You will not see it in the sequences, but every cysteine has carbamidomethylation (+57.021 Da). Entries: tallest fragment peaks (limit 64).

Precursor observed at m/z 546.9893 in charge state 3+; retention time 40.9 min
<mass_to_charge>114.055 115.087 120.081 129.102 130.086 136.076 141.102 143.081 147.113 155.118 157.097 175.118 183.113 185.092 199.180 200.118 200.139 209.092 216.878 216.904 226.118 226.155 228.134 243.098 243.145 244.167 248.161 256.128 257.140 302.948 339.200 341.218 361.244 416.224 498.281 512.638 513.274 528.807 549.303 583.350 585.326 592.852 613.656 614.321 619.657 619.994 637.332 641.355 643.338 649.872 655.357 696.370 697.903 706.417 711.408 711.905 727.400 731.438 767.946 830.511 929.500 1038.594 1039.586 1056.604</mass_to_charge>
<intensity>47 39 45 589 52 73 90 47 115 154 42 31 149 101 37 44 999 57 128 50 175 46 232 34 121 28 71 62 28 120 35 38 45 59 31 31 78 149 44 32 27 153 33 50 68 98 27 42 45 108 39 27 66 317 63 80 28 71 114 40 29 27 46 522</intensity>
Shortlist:
  NILNKPEVNQKLTK: very high, 99%
Calculated monoisotopic mass: 1637.9465 Da; Error: -0.2 ppm; Explained intensity: 60%; Backbone bonds with an ion: 9 of 13; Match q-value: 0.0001; Species: Homo sapiens; Order taken from the database: N1-I2, P6-E7, N9-K11
Marked peaks:
a2 200.139
y1-H2O 129.102
y9 1056.604
y12^2 706.417
b2 228.134
y10^2 592.852
y9^2 528.807
NK internal 243.145
y1 147.113
y11^2 649.872
y2 248.161
y6 731.438
y12-NH3^2 697.903
y1-NH3 130.086
y9-NH3 1039.586
KP internal 226.155
y3 361.244
y11-NH3^2 641.355
y7 830.511
b3 341.218
b5 583.350
y9-H2O 1038.594
PEVNQK internal 696.370

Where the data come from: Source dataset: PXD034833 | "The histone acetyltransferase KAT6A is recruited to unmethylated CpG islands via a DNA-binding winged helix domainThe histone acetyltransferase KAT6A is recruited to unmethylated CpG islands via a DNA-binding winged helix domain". Sample from Homo sapiens. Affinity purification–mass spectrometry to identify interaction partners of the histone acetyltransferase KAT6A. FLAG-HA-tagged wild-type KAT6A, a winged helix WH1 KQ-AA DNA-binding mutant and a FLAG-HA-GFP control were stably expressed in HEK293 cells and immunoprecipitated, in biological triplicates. The sample: strain: HEK293; material: cells; extract: FLAG immunoprecipitation. The peptides result from digestion with trypsin. Fragmentation was carried out by HCD, with Q Exactive HF as the instrument.